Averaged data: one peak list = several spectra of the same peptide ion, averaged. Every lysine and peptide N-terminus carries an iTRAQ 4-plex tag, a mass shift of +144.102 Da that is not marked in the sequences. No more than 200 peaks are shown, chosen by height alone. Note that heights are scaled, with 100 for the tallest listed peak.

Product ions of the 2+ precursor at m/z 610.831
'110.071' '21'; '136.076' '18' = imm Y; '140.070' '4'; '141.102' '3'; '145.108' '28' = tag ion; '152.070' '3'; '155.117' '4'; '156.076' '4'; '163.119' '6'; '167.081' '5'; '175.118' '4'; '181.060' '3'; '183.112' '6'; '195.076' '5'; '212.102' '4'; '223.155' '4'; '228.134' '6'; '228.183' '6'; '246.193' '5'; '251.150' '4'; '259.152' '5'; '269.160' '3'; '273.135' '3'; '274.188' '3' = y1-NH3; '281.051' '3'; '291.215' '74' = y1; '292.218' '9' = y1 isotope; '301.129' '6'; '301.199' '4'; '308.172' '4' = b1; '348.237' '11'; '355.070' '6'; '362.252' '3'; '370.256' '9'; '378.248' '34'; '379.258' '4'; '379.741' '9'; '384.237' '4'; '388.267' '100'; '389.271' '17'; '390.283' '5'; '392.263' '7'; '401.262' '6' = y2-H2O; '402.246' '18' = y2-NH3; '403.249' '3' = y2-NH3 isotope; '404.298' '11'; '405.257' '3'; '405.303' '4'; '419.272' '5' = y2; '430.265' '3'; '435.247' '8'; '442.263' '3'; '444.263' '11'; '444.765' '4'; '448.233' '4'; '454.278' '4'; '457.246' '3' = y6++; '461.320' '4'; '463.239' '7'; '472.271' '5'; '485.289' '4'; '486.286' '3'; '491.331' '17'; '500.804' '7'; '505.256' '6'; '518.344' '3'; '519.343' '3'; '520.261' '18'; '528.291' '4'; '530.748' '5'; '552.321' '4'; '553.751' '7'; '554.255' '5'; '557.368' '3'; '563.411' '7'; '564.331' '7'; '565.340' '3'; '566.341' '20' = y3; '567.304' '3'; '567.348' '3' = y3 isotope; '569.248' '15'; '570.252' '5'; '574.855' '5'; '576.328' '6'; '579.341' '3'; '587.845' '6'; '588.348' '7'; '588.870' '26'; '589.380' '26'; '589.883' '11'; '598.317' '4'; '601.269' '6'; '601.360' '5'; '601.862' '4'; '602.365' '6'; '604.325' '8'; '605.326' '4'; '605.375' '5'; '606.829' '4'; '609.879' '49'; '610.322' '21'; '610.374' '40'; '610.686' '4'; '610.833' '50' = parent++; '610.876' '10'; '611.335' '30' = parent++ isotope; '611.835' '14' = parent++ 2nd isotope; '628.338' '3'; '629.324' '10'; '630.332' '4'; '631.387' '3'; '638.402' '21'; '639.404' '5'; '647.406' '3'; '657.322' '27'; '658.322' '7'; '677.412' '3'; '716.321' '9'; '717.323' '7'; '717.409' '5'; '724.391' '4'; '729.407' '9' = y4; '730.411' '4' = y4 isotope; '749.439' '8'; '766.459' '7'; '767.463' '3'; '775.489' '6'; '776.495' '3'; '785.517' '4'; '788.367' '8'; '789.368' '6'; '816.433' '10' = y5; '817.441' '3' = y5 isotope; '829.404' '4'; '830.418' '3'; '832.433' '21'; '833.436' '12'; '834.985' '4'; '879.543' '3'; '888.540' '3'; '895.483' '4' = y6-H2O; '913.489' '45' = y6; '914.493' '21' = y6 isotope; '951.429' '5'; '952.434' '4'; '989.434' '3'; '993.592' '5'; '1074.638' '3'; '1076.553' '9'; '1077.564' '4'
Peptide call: YPSYFQK (prob. 99%)
Mods: only the fixed ones | Chemical formula: C54[13C]6H85N11[15N]2O14 | Calculated mass: 1219.6481 Da | Matched intensity: 27% | Bonds covered: 6 of 6

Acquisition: The sample analysed here came from Plasmodium falciparum. Fragmentation was done with HCD.